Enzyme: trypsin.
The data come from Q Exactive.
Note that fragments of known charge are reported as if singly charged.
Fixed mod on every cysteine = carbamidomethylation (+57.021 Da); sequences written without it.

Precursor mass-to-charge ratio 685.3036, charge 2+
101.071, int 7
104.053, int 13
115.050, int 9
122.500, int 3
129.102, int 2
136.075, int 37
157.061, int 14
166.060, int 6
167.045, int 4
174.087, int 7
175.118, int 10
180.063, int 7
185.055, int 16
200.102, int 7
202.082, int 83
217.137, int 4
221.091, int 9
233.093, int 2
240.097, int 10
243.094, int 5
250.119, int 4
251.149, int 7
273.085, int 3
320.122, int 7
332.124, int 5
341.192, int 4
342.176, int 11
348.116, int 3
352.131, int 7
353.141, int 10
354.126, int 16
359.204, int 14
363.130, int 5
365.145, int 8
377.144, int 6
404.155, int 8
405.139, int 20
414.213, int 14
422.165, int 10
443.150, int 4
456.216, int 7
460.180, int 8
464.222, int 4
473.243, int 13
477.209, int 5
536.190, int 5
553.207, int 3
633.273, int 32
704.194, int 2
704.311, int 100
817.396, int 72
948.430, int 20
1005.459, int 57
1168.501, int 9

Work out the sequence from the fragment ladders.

With a charge of 2+, the precursor at m/z 685.3036 amounts to 1368.593 Da as a neutral molecule.

From a start of water plus a proton (19.018), the y ions read from the C-terminal end:
y1 175.118: +156.100 = R
y3 359.204: +184.086 = possibly P + S
y4 473.243: +114.039 = N
y5 633.273: +160.030 = C(+57.02)
y6 704.311: +71.038 = A
y7 817.396: +113.085 = L/I
y8 948.430: +131.034 = M
y9 1005.459: +57.029 = G
Last y -> MH+ (whole peptide): 364.14 = a gap of unknown composition

The b ions, taken from the N-terminus, build up from a proton (1.007):
b2 202.082: +201.075 = possibly N + S
b3 365.145: +163.063 = Y
b4 422.165: +57.020 = G
b5 553.207: +131.042 = M

From these steps alone: [201.075]YGMLACN[184.086]R. Read L as L or I.

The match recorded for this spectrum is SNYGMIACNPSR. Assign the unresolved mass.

SN accounts for the 201.075 gap (calc. 201.075).
PS accounts for the 184.086 gap (calc. 184.085).
Whole peptide: calculated 1368.591 Da, measured 1368.593.

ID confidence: 99%
Identified fragments: y1 at 175.12 | y3 at 359.20 | y4 at 473.24 | y5 at 633.27 | y6 at 704.31 | y7 at 817.40 | y8 at 948.43 | y9 at 1005.46 | y10 at 1168.50 | b2 at 202.08 | b3 at 365.15 | b4 at 422.17 | b5 at 553.21 | y3-H2O at 341.19 | y3-NH3 at 342.18 | y4-NH3 at 456.22 | b2-NH3 at 185.06 | b3-NH3 at 348.12 | b4-H2O at 404.16 | b4-NH3 at 405.14 | a2 at 174.09 | internal YG at 221.09 | internal YGM at 352.13 | M immonium at 104.05 | Y immonium at 136.08